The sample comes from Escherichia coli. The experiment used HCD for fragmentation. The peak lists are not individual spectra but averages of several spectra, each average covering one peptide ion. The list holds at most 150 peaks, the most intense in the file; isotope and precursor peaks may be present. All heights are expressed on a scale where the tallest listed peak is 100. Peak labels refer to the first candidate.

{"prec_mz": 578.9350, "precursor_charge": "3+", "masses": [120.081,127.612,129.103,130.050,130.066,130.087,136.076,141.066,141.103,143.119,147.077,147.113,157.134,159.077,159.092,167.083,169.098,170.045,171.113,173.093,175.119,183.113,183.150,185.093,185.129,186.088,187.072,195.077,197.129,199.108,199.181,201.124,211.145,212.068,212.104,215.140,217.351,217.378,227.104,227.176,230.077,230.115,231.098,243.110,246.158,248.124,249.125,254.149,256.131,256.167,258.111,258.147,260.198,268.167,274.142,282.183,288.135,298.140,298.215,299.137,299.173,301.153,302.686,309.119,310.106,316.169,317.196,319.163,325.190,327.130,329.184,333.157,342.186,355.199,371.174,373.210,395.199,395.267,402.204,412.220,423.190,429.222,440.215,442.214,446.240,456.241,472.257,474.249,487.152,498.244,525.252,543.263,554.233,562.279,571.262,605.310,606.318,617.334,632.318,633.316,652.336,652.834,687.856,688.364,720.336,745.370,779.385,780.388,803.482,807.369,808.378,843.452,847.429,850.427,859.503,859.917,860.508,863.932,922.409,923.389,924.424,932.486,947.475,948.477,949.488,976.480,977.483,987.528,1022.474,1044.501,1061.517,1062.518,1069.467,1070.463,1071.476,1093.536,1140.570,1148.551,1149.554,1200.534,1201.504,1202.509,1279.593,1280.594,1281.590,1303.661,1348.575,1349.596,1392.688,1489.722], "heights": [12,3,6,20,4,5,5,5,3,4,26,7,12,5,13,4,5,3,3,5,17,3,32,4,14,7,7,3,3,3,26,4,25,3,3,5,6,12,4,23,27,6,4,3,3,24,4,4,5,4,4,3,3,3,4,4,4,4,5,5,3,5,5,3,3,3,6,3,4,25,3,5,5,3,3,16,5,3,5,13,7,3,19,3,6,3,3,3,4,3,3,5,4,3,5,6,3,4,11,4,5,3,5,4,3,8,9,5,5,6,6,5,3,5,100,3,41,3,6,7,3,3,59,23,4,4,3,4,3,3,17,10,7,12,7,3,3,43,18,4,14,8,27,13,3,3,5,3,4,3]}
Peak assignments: y8 947.475, y10 1148.551, b2 230.077, b3 327.130, y8+i 948.477, b4 440.215, y10+i 1149.554, y9 1061.517, y1 175.119, a4 412.220, imm. W 159.092, imm. F 120.081, y5 632.318, y9+i 1062.518, y6 779.385, b4-NH3 423.190, y4 446.240, y3 317.196, y7 850.427, a3 299.137, y6+i 780.388, y5+i 633.316, y8+2i 949.488, internal NPL 325.190, b3-H2O 309.119, y2 246.158, y9-NH3 1044.501, b3-NH3 310.106, internal PAF 316.169, b2-H2O 212.068
Best hit: DNPLM[+15.9949]SNPAFWEAAR
Confidence: secure
Chemical formula: C76H111N21O24S
Calculated mass: 1733.7832 Da
Matched intensity: 30%